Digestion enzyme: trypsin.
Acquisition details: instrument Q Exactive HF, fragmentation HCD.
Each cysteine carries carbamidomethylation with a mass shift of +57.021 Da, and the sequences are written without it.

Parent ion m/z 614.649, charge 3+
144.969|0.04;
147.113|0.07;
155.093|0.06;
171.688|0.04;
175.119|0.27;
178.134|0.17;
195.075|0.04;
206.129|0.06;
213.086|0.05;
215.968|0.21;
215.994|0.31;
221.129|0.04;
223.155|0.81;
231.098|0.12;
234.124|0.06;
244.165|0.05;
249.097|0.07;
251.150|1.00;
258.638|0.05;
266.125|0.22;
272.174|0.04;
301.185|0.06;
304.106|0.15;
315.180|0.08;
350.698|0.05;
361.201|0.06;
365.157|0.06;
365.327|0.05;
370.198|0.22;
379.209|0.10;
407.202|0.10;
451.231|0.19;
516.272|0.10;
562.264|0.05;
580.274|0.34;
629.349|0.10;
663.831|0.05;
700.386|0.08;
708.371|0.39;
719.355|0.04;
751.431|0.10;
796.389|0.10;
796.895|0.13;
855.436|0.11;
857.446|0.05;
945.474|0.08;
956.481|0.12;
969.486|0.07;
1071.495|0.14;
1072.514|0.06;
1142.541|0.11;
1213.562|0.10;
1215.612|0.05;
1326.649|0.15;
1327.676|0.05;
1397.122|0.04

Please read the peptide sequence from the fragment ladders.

The precursor at m/z 614.649, charge 3+, has a neutral mass of 1840.925 Da.

Take water plus a proton (19.018) as the start and read the y series from the C-terminus:
y1 175.119: +156.101 = R
y3 451.231: +276.112 = a gap that may be E + F (this step gives no order)
y4 580.274: +129.043 = E
y5 708.371: +128.097 = K
y6 855.436: +147.065 = F
y7 956.481: +101.045 = T
y8 1071.495: +115.014 = D
y9 1142.541: +71.046 = A
y10 1213.562: +71.021 = A
y11 1326.649: +113.087 = L/I
From: last y ion; to: whole peptide (MH+); difference: 515.28 = an unresolved gap

From the N-terminus, the b series, with one proton (1.007) as its origin:
b2 251.150: +250.143 = a gap that may be H + L/I (this step gives no order)
b4 516.272: +265.122 = a gap that may be H + Q (this step gives no order)
b5 629.349: +113.077 = L/I
b6 700.386: +71.037 = A

The steps fix {250.143}{265.122}LAADTFKE{276.112}R, where a mass stands for residues that they leave open. Leu and Ile weigh the same, so both are written L.

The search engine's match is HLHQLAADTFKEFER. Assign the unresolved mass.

HL weighs 250.143, for the gap of 250.143.
HQ weighs 265.117, for the gap of 265.122.
FE weighs 276.111, for the gap of 276.112.
Peptide mass: 1840.922 Da (calculated).

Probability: 99%
What each peak is: 175.119 is y1+, 451.231 is y3+, 580.274 is y4+, 708.371 is y5+, 855.436 is y6+, 956.481 is y7+, 1071.495 is y8+, 1142.541 is y9+, 1213.562 is y10+, 1326.649 is y11+, 663.831 is y11++, 796.389 is y13++, 251.150 is b2+, 516.272 is b4+, 258.638 is b4++, 629.349 is b5+, 315.180 is b5++, 700.386 is b6+, 350.698 is b6++, 562.264 is y4-H2O+, 719.355 is y12-NH3++, 370.198 is b3-H2O+, 969.486 is b9-H2O+, 223.155 is a2+, 266.125 is internal-HQ, 379.209 is internal-LHQ, 796.895 is y13++ iso1